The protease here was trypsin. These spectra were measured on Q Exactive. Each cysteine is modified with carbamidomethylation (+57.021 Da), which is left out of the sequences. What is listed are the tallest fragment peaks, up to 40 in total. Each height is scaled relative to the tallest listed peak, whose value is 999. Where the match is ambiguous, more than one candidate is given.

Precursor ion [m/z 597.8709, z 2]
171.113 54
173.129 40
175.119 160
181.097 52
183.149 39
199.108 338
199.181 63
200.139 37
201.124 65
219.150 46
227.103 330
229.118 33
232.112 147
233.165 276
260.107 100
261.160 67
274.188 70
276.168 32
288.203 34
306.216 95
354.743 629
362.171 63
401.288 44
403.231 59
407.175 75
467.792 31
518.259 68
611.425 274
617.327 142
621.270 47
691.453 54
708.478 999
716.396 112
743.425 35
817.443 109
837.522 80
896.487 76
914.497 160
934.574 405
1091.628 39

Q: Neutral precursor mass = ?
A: M = (m/z − 1.00728) × 2 = 1193.727 Da.

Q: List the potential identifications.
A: {"LFPEPPILIR": "99%"}

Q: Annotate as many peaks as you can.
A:
175.119  y1
199.108  int(PE-28)
227.103  int(PE)
233.165  a2
261.160  b2
288.203  y2
306.216  y5^2
354.743  y6^2
401.288  y3
467.792  y8^2
611.425  y5
691.453  y6-17
708.478  y6
837.522  y7
934.574  y8

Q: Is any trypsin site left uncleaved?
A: It has none.

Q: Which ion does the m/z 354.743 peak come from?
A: m/z 354.743, ion y6^2, the last 6 residues (PPILIR), charge 2+.

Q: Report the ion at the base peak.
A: m/z 708.478, ion y6, the last 6 residues (PPILIR), charge 1+.